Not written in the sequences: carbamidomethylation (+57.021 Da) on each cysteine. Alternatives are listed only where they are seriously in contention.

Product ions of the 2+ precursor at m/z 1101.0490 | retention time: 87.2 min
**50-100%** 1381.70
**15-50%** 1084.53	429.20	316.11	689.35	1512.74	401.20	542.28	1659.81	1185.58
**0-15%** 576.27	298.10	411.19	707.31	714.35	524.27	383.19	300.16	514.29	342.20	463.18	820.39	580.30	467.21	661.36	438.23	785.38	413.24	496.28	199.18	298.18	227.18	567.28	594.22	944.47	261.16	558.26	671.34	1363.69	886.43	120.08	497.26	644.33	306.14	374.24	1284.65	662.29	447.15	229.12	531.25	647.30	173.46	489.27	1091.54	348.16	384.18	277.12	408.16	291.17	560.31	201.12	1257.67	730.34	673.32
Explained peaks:
ion	m/z
y3	291.17
y4	438.23
y5	567.28
y6	714.35
y7	785.38
y8	886.43
y10	1084.53
y11	1185.58
y12	1284.65
y13	1381.70
y14	1512.74
y15	1659.81
b3	316.11
b4	429.20
b5	542.28
b6	689.35
b7	820.39
y13-H2O	1363.69
b3-H2O	298.10
b4-H2O	411.19
b5-H2O	524.27
b6-H2O	671.34
a4	401.20
a5	514.29
a6	661.36
internal-LI-CO	199.18
internal-VT	201.12
internal-LI	227.18
internal-DL	229.12
internal-IF	261.16
internal-FE	277.12
internal-PVT	298.18
internal-ADL	300.16
internal-DLI	342.20
internal-AFE	348.16
internal-LIF	374.24
internal-ADLI	413.24
internal-DLIF	489.27
internal-PVTPT	496.28
internal-PTTAFE	647.30
imm. F	120.08
Suggested sequence: EADLIFMPVTPTTAFEFGSK
Confidence: confident
Other possibilities: none in contention
Mods: none
Calculated mass: 2200.0762 Da
Explained intensity: 80%
Cleavages seen: 14 of 19
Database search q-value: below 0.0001
Source protein: Glutamyl-tRNA(Gln) amidotransferase subunit A (gatA, A0AA86AK34)
Species: Sulfurospirillum multivorans
Precursor neutral mass: 2200.083 Da

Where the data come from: Species listed for the study: Sulfurospirillum multivorans and Sulfurospirillum cavolei NBRC 109482. Experimental condition: material: cells; extract: crude extract, short SDS gel cleanup. The peptides result from digestion with trypsin. Setup: Orbitrap Fusion, HCD.